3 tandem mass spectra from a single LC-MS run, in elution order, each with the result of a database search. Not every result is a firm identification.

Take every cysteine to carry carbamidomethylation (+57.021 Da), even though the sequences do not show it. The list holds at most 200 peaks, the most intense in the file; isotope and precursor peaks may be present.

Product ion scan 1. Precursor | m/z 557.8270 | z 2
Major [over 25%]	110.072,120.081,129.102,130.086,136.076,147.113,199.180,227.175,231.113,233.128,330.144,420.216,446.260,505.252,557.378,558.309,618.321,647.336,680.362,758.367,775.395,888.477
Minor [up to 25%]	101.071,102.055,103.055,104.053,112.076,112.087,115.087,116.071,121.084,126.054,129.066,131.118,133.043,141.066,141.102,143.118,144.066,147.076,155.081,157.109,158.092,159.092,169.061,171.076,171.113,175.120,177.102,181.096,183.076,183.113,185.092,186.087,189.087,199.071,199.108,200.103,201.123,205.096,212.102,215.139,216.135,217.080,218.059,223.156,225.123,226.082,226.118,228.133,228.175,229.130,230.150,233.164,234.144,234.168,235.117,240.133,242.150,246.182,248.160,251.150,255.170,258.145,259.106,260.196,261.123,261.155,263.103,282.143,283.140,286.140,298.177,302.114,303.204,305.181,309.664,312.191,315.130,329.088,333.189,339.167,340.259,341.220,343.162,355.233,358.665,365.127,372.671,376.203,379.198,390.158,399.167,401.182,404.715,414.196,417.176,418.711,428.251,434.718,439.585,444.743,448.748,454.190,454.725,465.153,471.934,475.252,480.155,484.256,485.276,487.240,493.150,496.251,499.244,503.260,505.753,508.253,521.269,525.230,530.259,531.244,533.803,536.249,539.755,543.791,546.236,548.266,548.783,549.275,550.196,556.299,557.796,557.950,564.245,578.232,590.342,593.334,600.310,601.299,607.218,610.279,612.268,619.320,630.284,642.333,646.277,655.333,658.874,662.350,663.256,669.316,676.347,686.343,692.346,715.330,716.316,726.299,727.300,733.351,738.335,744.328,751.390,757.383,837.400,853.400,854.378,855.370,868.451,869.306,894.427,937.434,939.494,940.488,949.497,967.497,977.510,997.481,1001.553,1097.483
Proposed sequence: LLLQVQAS[Formyl]SK [leaning]; else LLLQVQASS[Formyl]K [doubtful]
The doubt is over which residue is modified.
Ions assigned (best match): 101.071 -> immonium Q, 129.102 -> y1-H2O, 130.086 -> y1-NH3, 147.113 -> y1, 199.180 -> a2, 216.135 -> y2-H2O, 227.175 -> b2, 234.144 -> y2, 315.130 -> int. QAS[Formyl], 340.259 -> b3, 341.220 -> int. LQV, 355.233 -> int. LLQ, 379.198 -> y7-H2O(2+), 414.196 -> int. VQAS[Formyl], 444.743 -> y8(2+), 530.259 -> y5-H2O, 531.244 -> y5-NH3, 548.266 -> y5, 647.336 -> y6, 757.383 -> y7-H2O, 758.367 -> y7-NH3, 775.395 -> y7, 888.477 -> y8, 1001.553 -> y9

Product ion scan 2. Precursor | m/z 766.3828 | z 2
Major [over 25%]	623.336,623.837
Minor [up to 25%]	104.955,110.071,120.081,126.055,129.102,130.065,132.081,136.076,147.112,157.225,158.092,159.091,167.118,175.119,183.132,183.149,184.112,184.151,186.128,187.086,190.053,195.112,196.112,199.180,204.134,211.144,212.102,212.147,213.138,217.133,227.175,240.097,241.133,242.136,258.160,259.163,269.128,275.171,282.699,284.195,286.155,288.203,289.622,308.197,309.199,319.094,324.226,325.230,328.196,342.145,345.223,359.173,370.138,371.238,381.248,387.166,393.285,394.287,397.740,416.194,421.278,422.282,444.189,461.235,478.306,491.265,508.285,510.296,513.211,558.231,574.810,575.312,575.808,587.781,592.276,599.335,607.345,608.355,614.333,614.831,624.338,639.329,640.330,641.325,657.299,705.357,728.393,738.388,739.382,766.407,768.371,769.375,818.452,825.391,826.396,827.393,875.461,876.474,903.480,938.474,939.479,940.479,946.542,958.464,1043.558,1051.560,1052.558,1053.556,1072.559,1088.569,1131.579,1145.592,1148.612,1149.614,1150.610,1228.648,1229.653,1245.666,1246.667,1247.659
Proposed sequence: [Formyl]-NPFGNVGLLMGEAGK [tentative]
Ions assigned: 120.081 -> immonium F, 129.102 -> y1-H2O, 147.112 -> y1, 204.134 -> y2, 212.102 -> a2, 240.097 -> b2, 275.171 -> y3, 359.173 -> a3, 370.138 -> b3-NH3, 387.166 -> b3, 416.194 -> a4, 444.189 -> b4, 461.235 -> y5, 558.231 -> b5, 592.276 -> y6, 657.299 -> b6, 705.357 -> y7, 818.452 -> y8, 875.461 -> y9, 1088.569 -> y11, 1145.592 -> y12

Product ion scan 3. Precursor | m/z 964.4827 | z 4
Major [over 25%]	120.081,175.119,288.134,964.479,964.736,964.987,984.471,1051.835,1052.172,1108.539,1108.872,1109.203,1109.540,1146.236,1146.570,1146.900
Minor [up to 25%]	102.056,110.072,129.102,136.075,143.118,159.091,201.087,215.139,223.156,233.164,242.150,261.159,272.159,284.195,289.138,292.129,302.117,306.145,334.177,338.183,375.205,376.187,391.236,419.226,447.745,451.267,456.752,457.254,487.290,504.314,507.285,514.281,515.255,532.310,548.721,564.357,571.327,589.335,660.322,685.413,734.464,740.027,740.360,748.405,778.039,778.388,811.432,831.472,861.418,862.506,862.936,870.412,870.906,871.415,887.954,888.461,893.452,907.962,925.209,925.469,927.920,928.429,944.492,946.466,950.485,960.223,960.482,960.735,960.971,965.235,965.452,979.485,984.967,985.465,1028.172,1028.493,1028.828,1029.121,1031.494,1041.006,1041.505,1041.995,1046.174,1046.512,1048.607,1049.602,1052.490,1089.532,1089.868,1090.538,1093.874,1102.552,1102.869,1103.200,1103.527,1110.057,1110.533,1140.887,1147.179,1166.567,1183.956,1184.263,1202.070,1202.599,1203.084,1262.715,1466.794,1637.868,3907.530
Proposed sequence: GTFLLGLAETSLAGVANHLLDCFIYEDQIRPQDR with a sodium ion in place of a proton (+21.982 Da); the site is not settled [fairly confident]
Ions assigned: 102.056 -> immonium E, 110.072 -> immonium H, 120.081 -> immonium F, 136.075 -> immonium Y, 175.119 -> y1, 233.164 -> int. FL-CO, 242.150 -> int. QI, 261.159 -> int. FL, 272.159 -> int. SLA, 284.195 -> int. LLG, 288.134 -> b3-H2O, 289.138 -> b3-H2O M+1, 306.145 -> b3, 391.236 -> a4, 419.226 -> b4, 447.745 -> y7-H2O(2+), 456.752 -> y7(2+), 457.254 -> y7(2+) M+1, 504.314 -> a5, 515.255 -> y4, 532.310 -> b5, 571.327 -> b6-H2O, 589.335 -> b6, 660.322 -> y10(2+), 740.027 -> y17(3+), 740.360 -> y17(3+) M+1, 778.039 -> y18(3+), 861.418 -> y13-H2O(2+), 870.412 -> y13(2+), 870.906 -> y13(2+) M+1, 871.415 -> y13(2+) M+2, 887.954 -> b18(2+), 888.461 -> b18(2+) M+1, 927.920 -> y14(2+), 928.429 -> y14(2+) M+1, 944.492 -> b19(2+), 960.223 -> precursor-NH3(4+), 960.482 -> precursor-NH3(4+) M+1, 960.735 -> precursor-NH3(4+) M+2, 964.479 -> precursor(4+), 964.736 -> precursor(4+) M+1, 964.987 -> precursor(4+) M+2, 965.235 -> precursor(4+) M+3, 984.471 -> y15(2+), 984.967 -> y15(2+) M+1, 985.465 -> y15(2+) M+2, 1028.172 -> y26(3+), 1041.006 -> y16(2+), 1041.505 -> y16(2+) M+1, 1051.835 -> y27(3+), 1052.172 -> y27(3+) M+1, 1089.532 -> y28(3+), 1089.868 -> y28(3+) M+1, 1108.539 -> y29(3+), 1108.872 -> y29(3+) M+1, 1109.203 -> y29(3+) M+2, 1109.540 -> y29(3+) M+3, 1146.236 -> y30(3+), 1146.570 -> y30(3+) M+1, 1146.900 -> y30(3+) M+2, 1166.567 -> y18(2+), 1202.070 -> y19(2+), 1637.868 -> b17

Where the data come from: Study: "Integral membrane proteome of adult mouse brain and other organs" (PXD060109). The material is from Mus musculus. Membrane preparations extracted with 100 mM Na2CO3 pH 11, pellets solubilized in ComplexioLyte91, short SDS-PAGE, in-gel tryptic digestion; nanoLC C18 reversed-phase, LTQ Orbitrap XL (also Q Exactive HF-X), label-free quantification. Recorded for this sample: genotype: wild type; material: heart; extract: integral membrane fraction (carbonate-extracted); time: adult. The digestion used trypsin.